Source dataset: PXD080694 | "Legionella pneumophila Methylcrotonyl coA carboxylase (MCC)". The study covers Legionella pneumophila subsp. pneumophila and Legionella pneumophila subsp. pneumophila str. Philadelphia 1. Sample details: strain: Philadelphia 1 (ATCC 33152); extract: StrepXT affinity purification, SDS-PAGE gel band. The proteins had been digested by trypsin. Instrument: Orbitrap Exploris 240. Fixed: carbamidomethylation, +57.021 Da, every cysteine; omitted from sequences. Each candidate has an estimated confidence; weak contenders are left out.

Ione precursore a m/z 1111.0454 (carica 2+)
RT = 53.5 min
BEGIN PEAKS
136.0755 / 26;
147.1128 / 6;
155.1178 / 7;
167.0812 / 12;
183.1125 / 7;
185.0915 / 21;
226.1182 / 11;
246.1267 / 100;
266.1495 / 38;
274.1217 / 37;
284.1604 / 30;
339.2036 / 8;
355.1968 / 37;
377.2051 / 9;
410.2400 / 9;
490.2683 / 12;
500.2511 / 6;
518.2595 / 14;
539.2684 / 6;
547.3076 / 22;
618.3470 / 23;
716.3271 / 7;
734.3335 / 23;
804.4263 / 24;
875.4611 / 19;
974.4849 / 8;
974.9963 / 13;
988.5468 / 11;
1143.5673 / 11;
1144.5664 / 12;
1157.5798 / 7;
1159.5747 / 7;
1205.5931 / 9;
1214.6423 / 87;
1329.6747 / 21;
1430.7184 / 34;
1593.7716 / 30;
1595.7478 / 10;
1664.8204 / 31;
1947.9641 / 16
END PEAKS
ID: CIPSVAYTDPELAWAGLTEK
Est. probability: 0.99
Modifications: only the fixed ones | Calculated mass: 2220.0773 Da | Error: -0.5 ppm | Intensity explained: 81% | Bonds covered: 13 of 19 | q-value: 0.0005 | Source protein: Dihydrolipoyl dehydrogenase (lpdA, Q5ZVD8) | Protein's organism: Legionella pneumophila
Fragment annotation:
imm(Y): 136.0755
y(1): 147.1128
internal PS-H2O: 167.0812
internal PS: 185.0915
a(2): 246.1267
internal PSV-H2O: 266.1495
b(2): 274.1217
internal PSV: 284.1604
internal PSVA: 355.1968
y(3): 377.2051
internal ELAW: 500.2511
internal PSVAY: 518.2595
b(5)-H2O: 539.2684
y(5): 547.3076
y(6): 618.3470
y(7): 804.4263
y(8): 875.4611
y(18)++: 974.4849
y(9): 988.5468
y(11): 1214.6423
y(12): 1329.6747
y(13): 1430.7184
y(14): 1593.7716
y(15): 1664.8204
y(18): 1947.9641